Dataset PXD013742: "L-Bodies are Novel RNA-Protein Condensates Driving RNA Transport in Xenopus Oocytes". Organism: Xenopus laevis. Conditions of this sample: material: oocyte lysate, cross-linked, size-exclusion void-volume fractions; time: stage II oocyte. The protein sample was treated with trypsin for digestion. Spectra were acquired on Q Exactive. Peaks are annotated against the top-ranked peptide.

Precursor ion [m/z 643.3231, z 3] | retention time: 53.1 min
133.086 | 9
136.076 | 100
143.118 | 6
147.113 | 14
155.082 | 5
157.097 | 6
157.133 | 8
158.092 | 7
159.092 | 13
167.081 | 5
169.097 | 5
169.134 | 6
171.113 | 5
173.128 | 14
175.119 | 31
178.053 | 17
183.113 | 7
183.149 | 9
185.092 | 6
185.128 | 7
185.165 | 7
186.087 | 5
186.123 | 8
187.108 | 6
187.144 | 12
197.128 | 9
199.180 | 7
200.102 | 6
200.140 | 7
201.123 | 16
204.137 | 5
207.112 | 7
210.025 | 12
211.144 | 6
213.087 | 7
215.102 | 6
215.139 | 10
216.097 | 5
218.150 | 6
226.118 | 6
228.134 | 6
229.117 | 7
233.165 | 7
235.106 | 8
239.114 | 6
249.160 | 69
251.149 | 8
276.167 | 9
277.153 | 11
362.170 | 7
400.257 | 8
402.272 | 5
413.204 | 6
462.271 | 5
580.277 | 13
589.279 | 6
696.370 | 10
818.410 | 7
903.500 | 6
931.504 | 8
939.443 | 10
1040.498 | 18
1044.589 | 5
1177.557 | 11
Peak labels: y1 = 175.119, y4 = 462.271, y6 = 696.370, y7(2+) = 413.204, y8 = 939.443, y9 = 1040.498, y10 = 1177.557, y10(2+) = 589.279, b2 = 277.153, y1-17 = 158.092, y10-18(2+) = 580.277, a2 = 249.160, SI-28 internal = 173.128, SI-18 internal = 183.113, VD-28 internal = 187.108, SI internal = 201.123, SF-28 internal = 207.112, VD internal = 215.102, TN internal = 216.097, SF internal = 235.106, HT internal = 239.114, LH internal = 251.149, VDF internal = 362.170, Imm-Y = 136.076
Candidates: {"YIVDFLHTNESFSSIR": 0.99}
Modifications: none; Monoisotopic mass: 1926.9476 Da; Mass error: -0.1 ppm; Intensity explained: 56%; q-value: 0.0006; Protein: Translation initiation factor eIF2B subunit gamma (eif2b3.L, A0A8J1MVN3)